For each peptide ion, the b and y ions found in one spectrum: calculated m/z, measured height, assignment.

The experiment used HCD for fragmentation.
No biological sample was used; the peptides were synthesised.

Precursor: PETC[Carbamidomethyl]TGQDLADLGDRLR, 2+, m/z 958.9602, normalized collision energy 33
175.12;327 "y1"
227.10;288 "b2"
288.20;216 "y2"
328.15;252 "b3"
444.30;729 "y3"
488.18;144 "b4"
514.80;283 "y9²⁺"
589.23;84 "b5"
616.35;33 "y5"
664.85;45 "y12²⁺"
715.37;136 "y13²⁺"
729.44;1000 "y6"
774.31;116 "b7"
795.39;51 "y14²⁺"
844.46;40 "y7"
845.91;793 "y15²⁺"
889.34;562 "b8"
910.43;122 "y16²⁺"
1002.42;53 "b9"
1028.58;507 "y9"
1188.48;524 "b11"
1328.69;46 "y12"
1473.62;107 "b14"

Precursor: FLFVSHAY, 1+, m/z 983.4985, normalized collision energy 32
253.12;52 "y2"
261.16;831 "b2"
390.18;1000 "y3"
408.23;633 "b3"
477.21;809 "y4"
507.30;115 "b4"
576.28;234 "y5"
594.33;148 "b5"
723.35;208 "y6"
731.39;452 "b6"
802.42;686 "b7"
836.43;26 "y7"

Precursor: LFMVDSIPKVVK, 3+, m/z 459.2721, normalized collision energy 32
147.11;133 "y1"
173.13;58 "y3²⁺"
246.18;78 "y2"
261.16;276 "b2"
285.70;66 "y5²⁺"
342.24;6 "y6²⁺"
345.25;91 "y3"
385.76;27 "y7²⁺"
392.20;29 "b3"
443.27;96 "y8²⁺"
473.34;43 "y4"
491.27;5 "b4"
492.81;160 "y9²⁺"
558.33;113 "y10²⁺"
570.40;1000 "y5"
631.86;28 "y11²⁺"
683.48;87 "y6"
693.33;55 "b6"
770.51;279 "y7"
806.41;5 "b7"
885.54;729 "y8"
984.61;314 "y9"
1115.65;20 "y10"

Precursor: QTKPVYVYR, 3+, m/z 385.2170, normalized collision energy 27
169.59;4 "y2²⁺"
175.12;183 "y1"
219.13;55 "y3²⁺"
230.11;9 "b2"
277.67;3 "b5²⁺"
300.66;60 "y4²⁺"
338.18;769 "y2"
350.19;17 "y5²⁺"
358.21;4 "b3"
359.20;23 "b6²⁺"
398.72;65 "y6²⁺"
437.25;1000 "y3"
455.26;6 "b4"
462.77;31 "y7²⁺"
513.29;7 "y8²⁺"
554.33;28 "b5"
600.31;718 "y4"
699.38;83 "y5"
717.39;15 "b6"
796.44;281 "y6"

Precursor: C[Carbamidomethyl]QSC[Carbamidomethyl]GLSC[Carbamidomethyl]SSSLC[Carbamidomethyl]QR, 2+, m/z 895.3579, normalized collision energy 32
175.12;86 "y1"
289.10;357 "b2"
463.21;262 "y3"
663.32;82 "y5"
750.36;124 "y6"
837.39;275 "y7"
997.42;336 "y8"
1084.45;1000 "y9"
1254.56;545 "y11"
1414.59;120 "y12"
1501.62;253 "y13"

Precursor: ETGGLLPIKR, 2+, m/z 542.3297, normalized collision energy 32
175.12;211 "y1"
231.10;59 "b2"
303.21;47 "y2"
313.72;28 "y5²⁺"
345.14;26 "b4"
398.77;22 "y7²⁺"
427.28;111 "y8²⁺"
458.22;40 "b5"
477.81;90 "y9²⁺"
513.35;1000 "y4"
571.31;16 "b6"
626.43;355 "y5"
739.52;71 "y6"
781.45;20 "b8"
796.54;86 "y7"
853.56;399 "y8"
954.61;18 "y9"

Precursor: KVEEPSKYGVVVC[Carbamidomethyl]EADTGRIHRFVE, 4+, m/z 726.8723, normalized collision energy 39
148.06;502 "y1"
228.17;123 "b2"
357.21;72 "b3"
486.26;153 "b4"
509.76;57 "b9²⁺"
550.30;79 "y4"
557.81;1000 "y9²⁺"
650.84;172 "y11²⁺"
670.34;146 "b6"
687.36;193 "y5"
715.36;217 "y12²⁺"
795.38;385 "y13²⁺"
798.44;139 "b7"
800.44;119 "y6"
844.91;389 "y14²⁺"
894.45;377 "y15²⁺"
943.98;102 "y16²⁺"
972.49;339 "y17²⁺"
1054.02;209 "y18²⁺"
1114.61;75 "y9"

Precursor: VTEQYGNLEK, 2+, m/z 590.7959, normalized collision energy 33
147.11;216 "y1"
201.12;350 "b2"
276.16;206 "y2"
330.17;37 "b3"
362.19;44 "y6²⁺"
389.24;237 "y3"
503.28;159 "y4"
560.30;824 "y5"
723.37;1000 "y6"
851.43;479 "y7"
980.47;790 "y8"
1081.52;550 "y9"

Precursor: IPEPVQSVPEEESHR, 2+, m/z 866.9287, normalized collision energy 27
175.12;76 "y1"
211.14;115 "b2"
340.19;190 "b3"
399.21;73 "y3"
528.25;49 "y4"
536.31;66 "b5"
599.28;49 "y10²⁺"
657.30;66 "y5"
664.37;138 "b6"
697.34;639 "y12²⁺"
751.40;27 "b7"
761.86;94 "y13²⁺"
810.39;635 "y14²⁺"
850.47;231 "b8"
883.39;1000 "y7"
982.46;122 "y8"
1069.49;268 "y9"
1076.56;21 "b10"
1197.55;146 "y10"
1296.62;45 "y11"
1393.67;150 "y12"
1522.71;66 "y13"

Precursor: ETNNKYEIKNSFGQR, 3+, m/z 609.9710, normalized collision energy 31
175.12;81 "y1"
231.10;63 "b2"
303.18;21 "y2"
345.14;14 "b3"
354.67;17 "y6²⁺"
360.20;176 "y3"
418.72;270 "y7²⁺"
440.20;12 "b7²⁺"
459.18;18 "b4"
475.26;240 "y8²⁺"
507.27;211 "y4"
539.79;45 "y9²⁺"
587.28;29 "b5"
594.30;463 "y5"
617.81;37 "b10²⁺"
621.32;182 "y10²⁺"
685.36;124 "y11²⁺"
708.34;1000 "y6"
742.39;112 "y12²⁺"
750.34;47 "b6"
763.37;16 "b13²⁺"
799.41;202 "y13²⁺"
836.44;198 "y7"
849.93;46 "y14²⁺"
879.38;145 "b7"
949.52;38 "y8"
992.47;96 "b8"
1078.56;16 "y9"
1241.63;33 "y10"

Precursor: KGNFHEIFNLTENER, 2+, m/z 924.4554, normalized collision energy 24
175.12;177 "y1"
418.20;196 "y3"
447.24;180 "b4"
584.29;490 "b5"
648.29;290 "y5"
713.34;604 "b6"
826.42;508 "b7"
831.90;159 "y13²⁺"
860.41;1000 "y14²⁺"
875.42;262 "y7"
1022.49;713 "y8"
1135.57;773 "y9"
1264.62;404 "y10"
1401.68;182 "y11"

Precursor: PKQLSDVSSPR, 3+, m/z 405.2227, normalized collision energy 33
136.59;8 "y2²⁺"
175.12;109 "y1"
180.11;7 "y3²⁺"
223.62;3 "y4²⁺"
226.15;89 "b2"
234.15;9 "b4²⁺"
272.17;168 "y2"
277.67;29 "b5²⁺"
335.18;122 "b6²⁺"
354.21;88 "b3"
359.20;210 "y3"
428.23;59 "b8²⁺"
446.24;1000 "y4"
467.30;31 "b4"
494.76;7 "y9²⁺"
545.30;192 "y5"
554.33;27 "b5"
558.80;4 "y10²⁺"
660.33;111 "y6"
669.36;116 "b6"
747.36;34 "y7"
768.43;14 "b7"
860.45;11 "y8"
988.51;14 "y9"

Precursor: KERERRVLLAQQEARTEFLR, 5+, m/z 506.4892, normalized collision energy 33
175.12;232 "y1"
258.14;8 "b2"
285.84;25 "b6³⁺"
288.20;63 "y2"
318.86;31 "b7³⁺"
333.18;10 "y5²⁺"
350.20;8 "b5²⁺"
356.55;68 "b8³⁺"
394.25;115 "b9³⁺"
411.24;30 "y6²⁺"
414.25;20 "b3"
417.93;160 "b10³⁺"
426.56;10 "y10³⁺"
428.25;10 "b6²⁺"
435.27;148 "y3"
446.75;1000 "y7²⁺"
460.61;344 "b11³⁺"
511.27;581 "y8²⁺"
525.63;16 "y13³⁺"
534.33;50 "b8²⁺"
543.29;30 "b4"
546.31;286 "b13³⁺"
564.31;126 "y4"
569.99;29 "b14³⁺"
575.30;713 "y9²⁺"
590.87;89 "b9²⁺"
610.68;33 "y15³⁺"
626.39;202 "b10²⁺"
639.33;182 "y10²⁺"
665.36;99 "y5"
674.85;109 "y11²⁺"
690.42;134 "b11²⁺"
698.72;80 "b17³⁺"
699.39;78 "b5"
731.39;41 "y12²⁺"
747.75;37 "b18³⁺"
754.44;35 "b12²⁺"

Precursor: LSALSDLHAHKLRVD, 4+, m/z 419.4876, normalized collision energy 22
134.04;98 "y1"
201.12;24 "b2"
272.16;12 "b3"
363.55;25 "y9³⁺"
419.75;1000 "y7²⁺"
430.90;13 "y11³⁺"
468.60;31 "y12³⁺"
488.28;13 "y8²⁺"
492.28;73 "y13³⁺"
521.29;80 "y14³⁺"
544.82;17 "y9²⁺"
602.33;27 "y10²⁺"
645.85;154 "y11²⁺"
702.39;60 "y12²⁺"